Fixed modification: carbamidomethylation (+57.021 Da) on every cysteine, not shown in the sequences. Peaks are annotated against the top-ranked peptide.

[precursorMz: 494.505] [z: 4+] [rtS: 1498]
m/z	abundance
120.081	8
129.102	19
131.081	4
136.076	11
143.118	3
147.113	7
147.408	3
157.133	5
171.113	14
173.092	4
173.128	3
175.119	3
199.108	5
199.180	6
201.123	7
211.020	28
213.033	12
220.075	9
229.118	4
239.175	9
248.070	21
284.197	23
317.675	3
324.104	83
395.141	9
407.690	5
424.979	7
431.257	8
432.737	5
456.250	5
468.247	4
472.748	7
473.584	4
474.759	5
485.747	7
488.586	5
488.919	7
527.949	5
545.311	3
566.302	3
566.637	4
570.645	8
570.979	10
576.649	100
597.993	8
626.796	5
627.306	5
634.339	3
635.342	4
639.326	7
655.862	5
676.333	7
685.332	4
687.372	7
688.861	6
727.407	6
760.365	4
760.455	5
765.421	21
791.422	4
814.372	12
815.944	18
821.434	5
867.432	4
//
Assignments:
ion	m/z
y15+++	576.649
b2	248.070
y13++	765.421
y1-H2O	129.102
y14++	815.944
a2	220.075
F immonium	120.081
y7++	431.257
int. PTGVFH	639.326
y16++++	472.748
y1	147.113
y11++	687.372
y15++++	432.737
y9++	545.311
y5	634.339
y5++	317.675
Interpretation: SCPTGVFHLDVKHNHVK
Confidence: 99%
Explained intensity: 38%; Bond coverage: 9 of 16; Precursor neutral mass: 1973.991 Da

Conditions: The sample: run type: standard. Fragmented using HCD. No biological sample was used; the peptides were synthesised.